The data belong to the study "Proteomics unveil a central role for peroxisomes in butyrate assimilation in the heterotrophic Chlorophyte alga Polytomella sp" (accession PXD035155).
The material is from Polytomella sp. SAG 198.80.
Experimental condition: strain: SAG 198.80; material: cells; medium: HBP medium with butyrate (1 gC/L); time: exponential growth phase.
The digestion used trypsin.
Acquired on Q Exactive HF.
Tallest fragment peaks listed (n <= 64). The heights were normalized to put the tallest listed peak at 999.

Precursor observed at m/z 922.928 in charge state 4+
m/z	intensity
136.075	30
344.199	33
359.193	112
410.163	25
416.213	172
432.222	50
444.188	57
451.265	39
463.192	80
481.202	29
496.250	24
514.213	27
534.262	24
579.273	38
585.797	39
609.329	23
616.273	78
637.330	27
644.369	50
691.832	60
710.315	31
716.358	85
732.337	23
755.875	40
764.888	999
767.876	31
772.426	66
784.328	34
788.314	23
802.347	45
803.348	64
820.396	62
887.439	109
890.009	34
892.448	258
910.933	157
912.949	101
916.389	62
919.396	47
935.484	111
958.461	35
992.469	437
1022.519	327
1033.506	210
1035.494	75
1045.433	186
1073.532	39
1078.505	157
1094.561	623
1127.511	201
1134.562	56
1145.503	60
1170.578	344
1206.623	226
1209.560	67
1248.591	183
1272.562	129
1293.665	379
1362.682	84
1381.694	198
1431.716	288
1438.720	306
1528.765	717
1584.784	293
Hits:
* WATQEWNEVQYNGVYYEPPQKGEPGELHPDK [99%]
Mods: none; Calculated mass: 3687.6906 Da; Intensity explained: 46%; Cleavages seen: 14 of 30; Protein: 1,4-alpha-glucan branching enzyme (PPAR00522_LOCUS14959, A0A7S0YKA0)
Peak identities:
136.075	30	imm(Y)
344.199	33	n/a
359.193	112	y3
410.163	25	n/a
416.213	172	n/a
432.222	50	n/a
444.188	57	int(QEW)
451.265	39	int(PPQK)
463.192	80	int(QYNG)
481.202	29	n/a
496.250	24	y4
514.213	27	n/a
534.262	24	int(PGELH)
579.273	38	n/a
585.797	39	n/a
609.329	23	y5
616.273	78	b5
637.330	27	int(PPQKGE)
644.369	50	n/a
691.832	60	n/a
710.315	31	n/a
716.358	85	y13^2+
732.337	23	n/a
755.875	40	y14-H2O^2+
764.888	999	y14^2+
767.876	31	n/a
772.426	66	n/a
784.328	34	b6-H2O
788.314	23	n/a
802.347	45	b6
803.348	64	n/a
820.396	62	y15-H2O^2+
887.439	109	n/a
890.009	34	n/a
892.448	258	y8
910.933	157	y16^2+
912.949	101	n/a
916.389	62	b7
919.396	47	n/a
935.484	111	n/a
958.461	35	n/a
992.469	437	y17^2+
1022.519	327	n/a
1033.506	210	n/a
1035.494	75	n/a
1045.433	186	b8
1073.532	39	n/a
1078.505	157	y10
1094.561	623	n/a
1127.511	201	n/a
1134.562	56	n/a
1145.503	60	n/a
1170.578	344	n/a
1206.623	226	n/a
1209.560	67	n/a
1248.591	183	n/a
1272.562	129	b10
1293.665	379	n/a
1362.682	84	n/a
1381.694	198	n/a
1431.716	288	y13
1438.720	306	n/a
1528.765	717	y14
1584.784	293	n/a